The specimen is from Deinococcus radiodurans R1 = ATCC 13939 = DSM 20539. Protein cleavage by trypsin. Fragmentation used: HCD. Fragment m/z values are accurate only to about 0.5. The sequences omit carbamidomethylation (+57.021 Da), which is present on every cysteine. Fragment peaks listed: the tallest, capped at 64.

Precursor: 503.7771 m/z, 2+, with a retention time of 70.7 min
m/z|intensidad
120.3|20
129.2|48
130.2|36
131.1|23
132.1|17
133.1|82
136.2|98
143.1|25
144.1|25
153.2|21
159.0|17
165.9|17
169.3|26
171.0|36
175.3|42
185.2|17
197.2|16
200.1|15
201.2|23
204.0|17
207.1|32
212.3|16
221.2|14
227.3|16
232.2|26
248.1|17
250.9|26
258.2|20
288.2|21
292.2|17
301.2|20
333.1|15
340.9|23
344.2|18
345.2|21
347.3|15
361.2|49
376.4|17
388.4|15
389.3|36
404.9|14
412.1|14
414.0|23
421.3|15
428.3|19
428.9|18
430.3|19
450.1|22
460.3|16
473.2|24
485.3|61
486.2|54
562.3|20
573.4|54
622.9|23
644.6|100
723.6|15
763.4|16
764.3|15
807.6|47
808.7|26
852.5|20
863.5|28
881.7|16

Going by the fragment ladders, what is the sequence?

Precursor: m/z 503.7771; charge: 2+; neutral mass: 1005.540 Da.

The y series goes from the C-terminus, and its starting value is water plus a proton (19.018):
y1 175.3: +156.3 = R
y2 361.2: +185.9 = W
y3 460.3: +99.1 = V
y4 573.4: +113.1 = L/I
y5 644.6: +71.2 = A
y6 807.6: +163.0 = Y
From: last y ion; to: whole peptide (MH+); difference: 198.9 = maybe A + K/Q; order not shown

From a start of one proton (1.007), the b ions read from the N-terminal end:
b 129.2: +128.2 = maybe K/Q, or A + G; order not shown
b 200.1: +70.9 = A

From these steps alone: (128.2 Da)AYALVWR. L = Leu or Ile.

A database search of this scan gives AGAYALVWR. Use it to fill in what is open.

AG accounts for the 128.2 gap (calc. 128.059).
The whole peptide comes to 1005.540 Da, against 1005.540 measured.

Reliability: 99%
Fragment assignments: 644.6 -> y5 | 136.2 -> imm(Y) | 573.4 -> y4 | 361.2 -> y2 | 129.2 -> b2 | 807.6 -> y6 | 175.3 -> y1 | 808.7 -> y6 isotope | 345.2 -> b4-H2O | 460.3 -> y3 | 200.1 -> b3